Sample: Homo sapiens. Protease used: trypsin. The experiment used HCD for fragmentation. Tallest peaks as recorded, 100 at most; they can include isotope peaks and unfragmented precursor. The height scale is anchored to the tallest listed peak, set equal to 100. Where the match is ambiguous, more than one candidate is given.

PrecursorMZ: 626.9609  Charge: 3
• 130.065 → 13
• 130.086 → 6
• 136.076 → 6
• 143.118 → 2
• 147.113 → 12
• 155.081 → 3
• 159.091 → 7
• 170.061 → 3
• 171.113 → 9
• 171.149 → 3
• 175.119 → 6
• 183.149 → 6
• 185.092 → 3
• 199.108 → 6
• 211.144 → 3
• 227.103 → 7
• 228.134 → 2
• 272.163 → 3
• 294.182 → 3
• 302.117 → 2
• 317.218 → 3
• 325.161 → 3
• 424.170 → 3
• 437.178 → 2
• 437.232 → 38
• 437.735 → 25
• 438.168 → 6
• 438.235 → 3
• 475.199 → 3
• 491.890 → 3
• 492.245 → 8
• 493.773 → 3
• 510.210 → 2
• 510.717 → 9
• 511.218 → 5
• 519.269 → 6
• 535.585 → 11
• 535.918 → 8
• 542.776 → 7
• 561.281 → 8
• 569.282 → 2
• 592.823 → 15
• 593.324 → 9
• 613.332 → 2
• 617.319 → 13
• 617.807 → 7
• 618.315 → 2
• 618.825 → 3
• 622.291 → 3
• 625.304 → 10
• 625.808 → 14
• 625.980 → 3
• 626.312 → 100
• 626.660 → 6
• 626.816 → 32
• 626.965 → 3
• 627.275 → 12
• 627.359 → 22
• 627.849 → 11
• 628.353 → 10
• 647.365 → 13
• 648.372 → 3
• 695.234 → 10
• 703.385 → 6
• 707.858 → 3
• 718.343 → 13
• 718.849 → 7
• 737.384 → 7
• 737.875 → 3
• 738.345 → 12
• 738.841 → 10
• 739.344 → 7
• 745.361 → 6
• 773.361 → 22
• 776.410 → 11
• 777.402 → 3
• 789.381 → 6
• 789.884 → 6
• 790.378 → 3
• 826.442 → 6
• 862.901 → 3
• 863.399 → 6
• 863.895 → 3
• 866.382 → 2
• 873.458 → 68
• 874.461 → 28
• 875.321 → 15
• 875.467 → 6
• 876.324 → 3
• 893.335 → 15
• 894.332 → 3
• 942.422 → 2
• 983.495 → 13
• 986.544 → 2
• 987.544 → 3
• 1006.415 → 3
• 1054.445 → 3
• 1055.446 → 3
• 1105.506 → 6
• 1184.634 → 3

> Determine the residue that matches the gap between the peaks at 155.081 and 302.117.
With a residue mass of 147.035, methionine (M) with oxidation matches the gap of 147.036.

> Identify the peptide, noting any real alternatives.
GPM(ox)YDDPTLPEGWTRK (99%)

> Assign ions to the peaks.
- y1-NH3+, 130.086
- immonium Y, 136.076
- y1+, 147.113
- b2+, 155.081
- immonium W, 159.091
- int PT-CO, 171.113
- int LP-CO, 183.149
- int PT, 199.108
- int LP, 211.144
- int PE, 227.103
- b3+, 302.117
- y7++, 437.232
- y7++ iso1, 437.735
- y7++ iso2, 438.235
- y8++, 493.773
- y10++, 592.823
- y10++ iso1, 593.324
- precursor+++, 626.965
- y5+, 647.365
- y5+ iso1, 648.372
- b6+, 695.234
- y12++, 707.858
- y6+, 776.410
- y13++, 789.381
- y13++ iso1, 789.884
- y14++, 862.901
- y14++ iso1, 863.399
- y14++ iso2, 863.895
- y7+, 873.458
- y7+ iso1, 874.461
- b8-H2O+, 875.321
- y7+ iso2, 875.467
- b8-H2O+ iso1, 876.324
- b8+, 893.335
- b8+ iso1, 894.332
- b9-CH4SO+, 942.422
- y8+, 986.544
- y8+ iso1, 987.544
- b9+, 1006.415
- y10+, 1184.634

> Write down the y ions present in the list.
y1, y5, y6, y7, y8, y10, y12, y13 and y14.